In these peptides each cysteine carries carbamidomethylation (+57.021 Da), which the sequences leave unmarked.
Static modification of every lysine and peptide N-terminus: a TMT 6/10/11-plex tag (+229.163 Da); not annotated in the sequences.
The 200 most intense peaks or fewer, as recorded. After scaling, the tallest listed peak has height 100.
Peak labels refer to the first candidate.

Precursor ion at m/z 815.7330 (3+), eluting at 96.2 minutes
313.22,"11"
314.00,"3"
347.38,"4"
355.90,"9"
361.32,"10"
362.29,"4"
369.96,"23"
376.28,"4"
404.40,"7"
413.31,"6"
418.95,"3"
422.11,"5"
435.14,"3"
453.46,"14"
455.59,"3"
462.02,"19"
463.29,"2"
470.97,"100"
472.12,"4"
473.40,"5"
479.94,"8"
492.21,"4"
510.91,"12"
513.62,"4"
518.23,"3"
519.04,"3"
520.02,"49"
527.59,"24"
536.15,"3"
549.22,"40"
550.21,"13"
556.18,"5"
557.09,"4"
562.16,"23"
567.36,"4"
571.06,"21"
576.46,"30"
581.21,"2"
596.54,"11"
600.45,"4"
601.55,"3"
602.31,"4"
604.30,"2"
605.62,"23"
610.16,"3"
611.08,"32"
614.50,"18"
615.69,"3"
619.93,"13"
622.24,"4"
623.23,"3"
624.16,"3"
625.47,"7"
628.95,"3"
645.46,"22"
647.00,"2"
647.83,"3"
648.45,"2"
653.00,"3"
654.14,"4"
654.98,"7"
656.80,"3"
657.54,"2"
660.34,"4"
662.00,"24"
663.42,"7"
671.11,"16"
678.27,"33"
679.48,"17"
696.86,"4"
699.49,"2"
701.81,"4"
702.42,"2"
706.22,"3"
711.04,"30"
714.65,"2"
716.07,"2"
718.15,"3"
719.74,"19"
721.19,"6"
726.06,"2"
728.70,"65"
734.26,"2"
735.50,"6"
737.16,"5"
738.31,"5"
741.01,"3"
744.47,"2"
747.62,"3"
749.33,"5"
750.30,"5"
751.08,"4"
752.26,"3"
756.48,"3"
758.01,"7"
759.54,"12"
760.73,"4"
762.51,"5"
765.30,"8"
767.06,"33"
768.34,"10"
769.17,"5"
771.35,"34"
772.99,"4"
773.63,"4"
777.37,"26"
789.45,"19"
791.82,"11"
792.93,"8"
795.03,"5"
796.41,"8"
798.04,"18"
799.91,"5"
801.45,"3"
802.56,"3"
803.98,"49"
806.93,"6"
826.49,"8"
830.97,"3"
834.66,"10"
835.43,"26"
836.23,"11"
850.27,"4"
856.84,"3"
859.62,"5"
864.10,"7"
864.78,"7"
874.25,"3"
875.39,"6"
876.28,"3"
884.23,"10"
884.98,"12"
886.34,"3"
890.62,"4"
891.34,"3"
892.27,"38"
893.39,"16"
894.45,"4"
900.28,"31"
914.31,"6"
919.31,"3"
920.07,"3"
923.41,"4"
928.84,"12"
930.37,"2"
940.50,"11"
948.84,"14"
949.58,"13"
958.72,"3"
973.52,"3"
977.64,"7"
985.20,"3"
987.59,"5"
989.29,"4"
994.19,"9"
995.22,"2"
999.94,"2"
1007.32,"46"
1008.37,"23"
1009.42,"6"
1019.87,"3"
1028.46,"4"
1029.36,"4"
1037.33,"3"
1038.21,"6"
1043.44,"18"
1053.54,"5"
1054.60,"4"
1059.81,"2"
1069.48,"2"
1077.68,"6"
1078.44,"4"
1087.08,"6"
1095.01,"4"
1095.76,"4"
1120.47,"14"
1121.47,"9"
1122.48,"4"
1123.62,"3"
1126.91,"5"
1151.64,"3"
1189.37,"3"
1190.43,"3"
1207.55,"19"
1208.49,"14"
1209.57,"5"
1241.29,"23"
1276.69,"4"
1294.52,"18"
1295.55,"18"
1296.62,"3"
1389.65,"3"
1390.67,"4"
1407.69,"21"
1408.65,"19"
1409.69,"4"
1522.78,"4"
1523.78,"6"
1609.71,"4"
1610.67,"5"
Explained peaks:
* 492.21 = y4
* 549.22 = y5 +G
* 678.27 = y6 +E
* 777.37 = y7 +V
* 892.27 = y8 +D
* 1007.32 = y9 +D
* 1120.47 = y10 +L
* 1207.55 = y11 +S
* 1294.52 = y12 +S
* 1407.69 = y13 +L
* 1609.71 = y15 +SD
* 923.41 = b6
* 520.02 = b7++ +D
* 1151.64 = b8 +L
* 576.46 = b8++
* 619.93 = b9++ +S
* 719.74 = b11++ +SL
* 948.84 = b15++
* 1043.44 = b17++ +GM
* 313.22 = b4-H3PO4++
* 369.96 = b5-H3PO4++
* 940.50 = b7-H3PO4
* 470.97 = b7-H3PO4++
* 1053.54 = b8-H3PO4
* 571.06 = b9-H3PO4++
* 614.50 = b10-H3PO4++
* 671.11 = b11-H3PO4++
* 711.04 = b11-H2O++
* 728.70 = b12-H3PO4++
* 768.34 = b12-H2O++
* 900.28 = b15-H3PO4++
* 994.19 = b17-H3PO4++
* 550.21 = y5 13C
* 893.39 = y8 13C
* 1008.37 = y9 13C
* 1121.47 = y10 13C
* 1208.49 = y11 13C
* 1295.55 = y12 13C
* 1408.65 = y13 13C
* 1610.67 = y15 13C
Candidate: VRAS(+79.97)LSDLSSLDDVEGMSVR (prob. 90%); or VRASLS(+79.97)DLSSLDDVEGMSVR (prob. 5%)
Modified residues: phosphorylation on S4
Chemical formula: C95[13C]4H171N27[15N]O39PS
Matched intensity: 45%
Bond coverage: 13 of 19
Protein match: E3 ubiquitin-protein ligase RNF34 (RNF34, Q969K3)
Precursor neutral mass: 2444.177 Da
Residues the ladder does not order: V1-L5, S18-R20

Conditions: The sample analysed here came from Homo sapiens. Nuclear/cytosolic fractionation; LysC/trypsin digestion, TMT labelling and pooling, Fe-NTA phosphopeptide enrichment, high-pH reversed-phase fractionation (6 fractions); nanoLC on Accucore150 C18, Orbitrap Fusion Lumos, SPS-MS3 TMT. Sample conditions: strain: HEK293T; material: cells; extract: phosphopeptide enrichment (Fe-NTA); fraction: 5. Proteins were subjected to digestion with trypsin. Acquired on Orbitrap Fusion Lumos with CID. Fragments were measured at unit resolution, so match them within 0.5 m/z.